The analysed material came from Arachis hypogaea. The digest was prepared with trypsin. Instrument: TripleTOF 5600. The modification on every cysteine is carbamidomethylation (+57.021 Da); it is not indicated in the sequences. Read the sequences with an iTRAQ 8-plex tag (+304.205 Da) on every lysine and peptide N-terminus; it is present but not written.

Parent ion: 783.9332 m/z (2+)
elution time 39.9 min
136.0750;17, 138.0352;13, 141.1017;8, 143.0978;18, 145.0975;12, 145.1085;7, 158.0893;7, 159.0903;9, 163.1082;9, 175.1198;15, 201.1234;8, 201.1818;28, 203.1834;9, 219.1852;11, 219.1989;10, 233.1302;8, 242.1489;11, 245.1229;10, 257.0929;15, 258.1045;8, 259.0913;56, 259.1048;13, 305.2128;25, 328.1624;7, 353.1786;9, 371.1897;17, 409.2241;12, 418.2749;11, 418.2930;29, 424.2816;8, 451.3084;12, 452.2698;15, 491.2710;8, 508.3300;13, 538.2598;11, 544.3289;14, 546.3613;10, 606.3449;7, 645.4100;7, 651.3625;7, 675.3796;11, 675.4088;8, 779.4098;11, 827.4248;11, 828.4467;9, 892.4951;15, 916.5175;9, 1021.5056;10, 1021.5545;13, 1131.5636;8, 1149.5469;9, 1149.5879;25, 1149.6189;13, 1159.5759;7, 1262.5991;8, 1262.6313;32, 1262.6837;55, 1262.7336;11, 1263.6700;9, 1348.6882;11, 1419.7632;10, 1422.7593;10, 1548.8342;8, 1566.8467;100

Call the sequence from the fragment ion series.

The precursor, m/z 783.9332 with charge state 2+, has neutral mass 1565.852 Da.

y ladder (C-terminus first), start = water + proton (19.018):
y1 175.1198: +156.1020 = R
y3 409.2241: +234.1043 = perhaps A + Y, or F + S, or H + P (order unknown)
y4 538.2598: +129.0357 = E
y5 651.3625: +113.1027 = L/I
y6 779.4098: +128.0473 = Q
y7 892.4951: +113.0853 = L/I
y8 1021.5545: +129.0594 = E
Between the last y ion and the whole peptide (MH+): 545.30 = an open gap

Reading the b ions from the N-terminus, with a proton (1.007) as the start:
b1 418.2930: +417.2857 = L/I with the terminal +304.21
b2 546.3613: +128.0683 = Q
b3 675.4088: +129.0475 = E

Together the steps give LQELQLE[234.1043]R, with each open stretch written as its mass. L stands for leucine or isoleucine, which have the same mass.

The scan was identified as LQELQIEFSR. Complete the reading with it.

FS accounts for the 234.1043 gap (calc. 234.100).
The peptide's calculated mass is 1565.872 Da.

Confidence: 0.99
Explained peaks: 175.12: y1; 409.22: y3; 538.26: y4; 651.36: y5; 779.41: y6; 892.50: y7; 1021.55: y8; 1149.59: y9; 418.29: b1; 546.36: b2; 675.41: b3; 158.09: y1-NH3; 245.12: y2-NH3; 1131.56: y9-H2O; 305.21: intact tag